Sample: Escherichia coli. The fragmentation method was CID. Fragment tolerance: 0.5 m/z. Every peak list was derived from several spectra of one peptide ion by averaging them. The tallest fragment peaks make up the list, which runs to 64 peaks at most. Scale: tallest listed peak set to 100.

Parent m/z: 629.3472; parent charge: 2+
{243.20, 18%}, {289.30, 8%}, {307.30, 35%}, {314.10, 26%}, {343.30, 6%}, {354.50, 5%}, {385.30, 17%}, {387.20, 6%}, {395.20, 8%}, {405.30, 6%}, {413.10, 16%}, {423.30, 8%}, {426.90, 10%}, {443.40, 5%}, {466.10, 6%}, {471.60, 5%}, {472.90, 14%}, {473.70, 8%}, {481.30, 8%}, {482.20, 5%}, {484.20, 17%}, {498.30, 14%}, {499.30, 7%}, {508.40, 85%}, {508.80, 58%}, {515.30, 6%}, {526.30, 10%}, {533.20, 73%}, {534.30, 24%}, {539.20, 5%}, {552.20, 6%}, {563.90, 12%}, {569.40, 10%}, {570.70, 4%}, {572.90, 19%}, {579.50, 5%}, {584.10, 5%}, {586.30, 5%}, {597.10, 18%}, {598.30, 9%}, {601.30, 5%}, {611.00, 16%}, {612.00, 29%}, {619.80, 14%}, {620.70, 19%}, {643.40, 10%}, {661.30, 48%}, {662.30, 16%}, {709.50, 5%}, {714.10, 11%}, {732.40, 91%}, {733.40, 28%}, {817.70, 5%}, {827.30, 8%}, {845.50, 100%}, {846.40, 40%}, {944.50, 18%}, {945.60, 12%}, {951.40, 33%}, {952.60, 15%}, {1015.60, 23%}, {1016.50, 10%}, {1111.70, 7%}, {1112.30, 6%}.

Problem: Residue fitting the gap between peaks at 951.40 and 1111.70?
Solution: For a gap of 160.30, the match is cysteine (C) with carbamidomethylation, with residue mass 160.03.

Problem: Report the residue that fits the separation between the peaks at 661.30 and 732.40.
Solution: Gap of 71.10 observed, consistent with residue mass 71.04 for alanine (A).

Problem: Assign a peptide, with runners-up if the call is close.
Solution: LEAVLAKPEC[+57.0215]K (secure)

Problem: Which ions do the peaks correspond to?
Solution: y2 = 307.30, y4 = 533.20, y5 = 661.30, y6 = 732.40, y7 = 845.50, y7²⁺ = 423.30, y8 = 944.50, y8²⁺ = 472.90, y9 = 1015.60, y9²⁺ = 508.40, y10²⁺ = 572.90, b2 = 243.20, b3 = 314.10, b4 = 413.10, b5 = 526.30, b9 = 951.40, b10 = 1111.70, y4-H2O = 515.30, b4-H2O = 395.20, b6-H2O = 579.50, a4 = 385.30, y4 13C = 534.30, y5 13C = 662.30, y6 13C = 733.40, y7 13C = 846.40, y8 13C = 945.60, b9 13C = 952.60, y9 13C = 1016.50

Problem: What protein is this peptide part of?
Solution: Protein MalY (malY, P23256), residues 154 to 164.

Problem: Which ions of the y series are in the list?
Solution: y2, y4, y5, y6, y7, y8, y9 and y10.

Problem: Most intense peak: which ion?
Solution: m/z 845.50: y7, the last 7 residues (LAKPECK), charge 1+.